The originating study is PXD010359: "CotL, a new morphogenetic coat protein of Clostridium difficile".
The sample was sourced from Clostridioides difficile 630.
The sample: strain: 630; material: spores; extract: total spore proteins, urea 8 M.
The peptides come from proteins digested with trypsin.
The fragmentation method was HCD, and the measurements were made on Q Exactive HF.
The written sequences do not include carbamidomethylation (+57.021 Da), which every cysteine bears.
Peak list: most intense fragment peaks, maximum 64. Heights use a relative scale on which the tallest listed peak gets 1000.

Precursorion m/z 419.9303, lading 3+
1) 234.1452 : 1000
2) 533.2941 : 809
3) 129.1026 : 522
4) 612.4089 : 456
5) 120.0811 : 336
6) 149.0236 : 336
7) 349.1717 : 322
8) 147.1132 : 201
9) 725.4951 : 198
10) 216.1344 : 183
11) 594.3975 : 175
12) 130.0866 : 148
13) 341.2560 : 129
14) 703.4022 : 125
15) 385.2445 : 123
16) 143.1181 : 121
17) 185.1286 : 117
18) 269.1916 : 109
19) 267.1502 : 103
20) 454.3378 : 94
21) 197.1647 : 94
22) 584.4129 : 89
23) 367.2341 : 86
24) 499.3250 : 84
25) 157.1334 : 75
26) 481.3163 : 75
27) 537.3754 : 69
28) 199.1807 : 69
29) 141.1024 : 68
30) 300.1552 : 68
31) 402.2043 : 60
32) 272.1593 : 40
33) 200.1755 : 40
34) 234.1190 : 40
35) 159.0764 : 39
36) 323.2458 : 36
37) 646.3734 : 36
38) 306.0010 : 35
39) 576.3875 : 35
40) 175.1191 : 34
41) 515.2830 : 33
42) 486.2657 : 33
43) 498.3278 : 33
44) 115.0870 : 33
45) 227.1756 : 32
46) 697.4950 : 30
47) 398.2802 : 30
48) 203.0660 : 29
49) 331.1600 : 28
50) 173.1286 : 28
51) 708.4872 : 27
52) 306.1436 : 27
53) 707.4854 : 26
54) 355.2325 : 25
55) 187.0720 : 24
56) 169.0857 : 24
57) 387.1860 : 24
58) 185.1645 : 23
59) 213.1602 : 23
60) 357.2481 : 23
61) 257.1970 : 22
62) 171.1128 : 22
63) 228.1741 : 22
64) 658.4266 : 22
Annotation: y1 (147.1132) | y2 (234.1452) | y3 (349.1717) | y5 (533.2941) | y5^2 (267.1502) | y6 (646.3734) | y7 (703.4022) | b2 (228.1741) | b3 (341.2560) | b4 (454.3378) | b6 (612.4089) | b7 (725.4951) | y1-H2O (129.1026) | y1-NH3 (130.0866) | y2-H2O (216.1344) | y3-H2O (331.1600) | y4-H2O (402.2043) | y5-H2O (515.2830) | b3-H2O (323.2458) | b5-H2O (537.3754) | b5-H2O^2 (269.1916) | b6-H2O (594.3975) | b7-H2O (707.4854) | a2 (200.1755) | a6 (584.4129) | a7 (697.4950) | int(GI-CO) (143.1181) | int(LA-CO) (157.1334) | int(TG) (159.0764) | int(GI) (171.1128) | int(LA) (185.1286) | int(VL-CO) (185.1645) | int(AD) (187.0720) | int(LL-CO) (199.1807) | int(DS) (203.0660) | int(VL) (213.1602) | int(LL) (227.1756) | int(LTG) (272.1593) | int(LAD) (300.1552) | int(GILA) (355.2325) | int(LLTG) (385.2445) | int(LADS) (387.1860)
Leading candidate: KVLLTGILADSK, probability 99%
Molecular formula: C57H104N14O17
Calculated monoisotopic mass: 1256.7704 Da
Bond coverage: 9 of 11
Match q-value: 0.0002
Protein: (R)-2-hydroxyisocaproyl-CoA dehydratase beta subunit (hadC, Q5U923)
Position in protein: 231-242
Species: Clostridioides difficile
Observed mass: 1256.769 Da